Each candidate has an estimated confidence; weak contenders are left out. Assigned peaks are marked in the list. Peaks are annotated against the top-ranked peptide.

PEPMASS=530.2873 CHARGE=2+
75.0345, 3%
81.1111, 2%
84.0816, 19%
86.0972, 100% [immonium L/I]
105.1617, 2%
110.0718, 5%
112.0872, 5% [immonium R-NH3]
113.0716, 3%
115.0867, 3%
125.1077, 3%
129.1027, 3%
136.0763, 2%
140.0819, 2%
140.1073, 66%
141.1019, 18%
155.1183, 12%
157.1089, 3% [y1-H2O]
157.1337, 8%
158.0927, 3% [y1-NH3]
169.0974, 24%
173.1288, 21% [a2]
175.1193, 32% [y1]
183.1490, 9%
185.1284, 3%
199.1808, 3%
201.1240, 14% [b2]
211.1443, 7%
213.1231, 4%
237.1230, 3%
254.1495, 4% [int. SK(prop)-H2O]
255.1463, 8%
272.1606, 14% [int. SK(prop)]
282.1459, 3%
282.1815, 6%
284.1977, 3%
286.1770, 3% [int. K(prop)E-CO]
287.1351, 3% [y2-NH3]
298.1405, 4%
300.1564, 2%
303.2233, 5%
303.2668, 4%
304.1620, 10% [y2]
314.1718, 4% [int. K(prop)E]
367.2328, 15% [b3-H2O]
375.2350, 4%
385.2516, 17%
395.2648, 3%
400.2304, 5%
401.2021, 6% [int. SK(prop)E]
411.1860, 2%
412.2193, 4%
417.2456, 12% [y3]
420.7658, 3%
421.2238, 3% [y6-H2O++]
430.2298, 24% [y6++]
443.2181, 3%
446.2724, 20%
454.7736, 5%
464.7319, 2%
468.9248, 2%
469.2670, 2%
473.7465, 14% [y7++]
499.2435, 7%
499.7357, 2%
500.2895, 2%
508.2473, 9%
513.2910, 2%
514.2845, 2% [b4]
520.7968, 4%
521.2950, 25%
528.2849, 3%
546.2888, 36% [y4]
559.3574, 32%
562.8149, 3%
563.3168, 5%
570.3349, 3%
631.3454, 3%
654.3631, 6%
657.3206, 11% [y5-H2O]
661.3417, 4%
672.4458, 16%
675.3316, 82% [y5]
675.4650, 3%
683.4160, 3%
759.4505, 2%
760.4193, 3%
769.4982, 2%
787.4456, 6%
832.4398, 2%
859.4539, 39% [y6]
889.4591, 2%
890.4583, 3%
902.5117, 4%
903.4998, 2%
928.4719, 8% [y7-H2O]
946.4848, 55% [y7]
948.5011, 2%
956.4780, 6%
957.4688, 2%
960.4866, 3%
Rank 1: LSK(prop)EEIER
Conf.: 0.90
Mods: propionylation on K3
Theoretical neutral mass: 1058.5608 Da
Explained intensity: 52%
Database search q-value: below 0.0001
Observed mass: 1058.560 Da
Order taken from the database: none

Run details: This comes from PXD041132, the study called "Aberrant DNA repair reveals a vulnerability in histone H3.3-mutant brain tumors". Derived from Homo sapiens. The protease here was trypsin. The fragmentation method was HCD, and the measurements were made on Q Exactive HF.